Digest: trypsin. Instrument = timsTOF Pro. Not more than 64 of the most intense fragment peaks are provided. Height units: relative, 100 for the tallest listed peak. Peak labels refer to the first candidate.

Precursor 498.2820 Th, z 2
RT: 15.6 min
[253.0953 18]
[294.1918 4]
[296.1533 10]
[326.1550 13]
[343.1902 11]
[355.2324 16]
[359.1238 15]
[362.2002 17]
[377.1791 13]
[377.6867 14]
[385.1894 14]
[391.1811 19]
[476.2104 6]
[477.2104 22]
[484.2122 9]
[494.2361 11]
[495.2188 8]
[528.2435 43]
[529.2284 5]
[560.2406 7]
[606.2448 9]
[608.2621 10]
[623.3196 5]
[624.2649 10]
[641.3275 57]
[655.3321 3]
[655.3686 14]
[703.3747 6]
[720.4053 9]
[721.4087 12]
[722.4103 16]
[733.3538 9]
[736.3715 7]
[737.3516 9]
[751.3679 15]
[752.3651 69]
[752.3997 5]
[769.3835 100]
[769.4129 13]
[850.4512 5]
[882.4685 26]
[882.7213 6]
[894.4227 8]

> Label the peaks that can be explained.
391.18 -> y3, 528.24 -> y4, 641.33 -> y5, 769.38 -> y6, 385.19 -> y6++, 882.47 -> y7, 355.23 -> b3, 720.41 -> b6, 623.32 -> y5-H2O, 751.37 -> y6-H2O, 752.37 -> y6-NH3, 294.19 -> b5-H2O++, 703.37 -> b6-NH3, 253.10 -> internal HD, 494.24 -> internal QLHD, 495.22 -> internal LHDE

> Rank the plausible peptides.
IIQLHDEK
Confidence: 99%

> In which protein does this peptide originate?
HTH cro/C1-type domain-containing protein (Fjoh_4999, A5F9X1), residues 102 to 109.

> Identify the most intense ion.
That peak, m/z 769.3835, is y6: the last 6 residues (QLHDEK), charge 1+.

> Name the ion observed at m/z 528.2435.
The ion at m/z 528.2435 is y4, corresponding to the last 4 residues (HDEK), charge 1+.

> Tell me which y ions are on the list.
y3, y4, y5, y6 and y7.